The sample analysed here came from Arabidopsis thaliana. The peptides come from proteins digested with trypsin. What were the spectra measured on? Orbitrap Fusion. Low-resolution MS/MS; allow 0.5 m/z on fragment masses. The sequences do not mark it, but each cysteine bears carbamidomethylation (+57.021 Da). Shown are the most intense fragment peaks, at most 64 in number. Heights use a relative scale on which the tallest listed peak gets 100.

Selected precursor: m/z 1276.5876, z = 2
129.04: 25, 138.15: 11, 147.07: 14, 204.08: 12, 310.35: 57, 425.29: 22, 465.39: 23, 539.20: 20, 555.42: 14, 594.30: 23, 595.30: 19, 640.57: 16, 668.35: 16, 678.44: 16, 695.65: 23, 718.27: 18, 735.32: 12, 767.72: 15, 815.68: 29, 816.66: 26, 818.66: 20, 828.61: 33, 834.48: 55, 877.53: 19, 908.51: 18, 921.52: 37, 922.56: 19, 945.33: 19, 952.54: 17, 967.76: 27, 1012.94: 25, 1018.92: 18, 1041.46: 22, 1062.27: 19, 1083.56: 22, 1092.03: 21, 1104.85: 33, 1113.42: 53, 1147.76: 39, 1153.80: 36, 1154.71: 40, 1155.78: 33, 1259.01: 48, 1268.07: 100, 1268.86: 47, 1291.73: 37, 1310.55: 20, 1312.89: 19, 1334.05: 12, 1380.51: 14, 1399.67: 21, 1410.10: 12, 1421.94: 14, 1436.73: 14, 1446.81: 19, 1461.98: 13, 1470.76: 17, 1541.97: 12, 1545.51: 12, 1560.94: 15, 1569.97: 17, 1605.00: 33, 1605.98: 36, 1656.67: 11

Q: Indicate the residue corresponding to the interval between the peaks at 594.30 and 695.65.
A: The difference is 101.35, which corresponds to threonine (T), residue mass 101.05.

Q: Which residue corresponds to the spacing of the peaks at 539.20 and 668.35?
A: That is a gap of 129.15, so it matches glutamate (E) (residue mass 129.04).

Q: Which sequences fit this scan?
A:
- IITHETTTNAAGTSEDELENDYK [0.99]

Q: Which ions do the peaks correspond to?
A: [(147.07, "y1"), (310.35, "y2"), (425.29, "y3"), (539.20, "y4"), (668.35, "y5"), (1154.71, "y9"), (1399.67, "y12"), (1470.76, "y13"), (1541.97, "y14"), (828.61, "y15²⁺"), (1113.42, "y20²⁺"), (465.39, "b4"), (594.30, "b5"), (695.65, "b6"), (1153.80, "b11"), (1268.07, "parent-H2O²⁺"), (1155.78, "y9+i")]

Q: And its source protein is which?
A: Conserved oligomeric Golgi complex subunit 2 (COG2, F4JRR1), residues 296 to 318 (other genes whose proteins hold it: 2).

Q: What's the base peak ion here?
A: The m/z 1268.07 peak is parent-H2O²⁺, meaning the whole peptide after loss of water.

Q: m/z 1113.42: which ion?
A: At m/z 1113.42: y20²⁺, corresponding to the last 20 residues (HETTTNAAGTSEDELENDYK), charge 2+.

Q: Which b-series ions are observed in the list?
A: b4, b5, b6 and b11.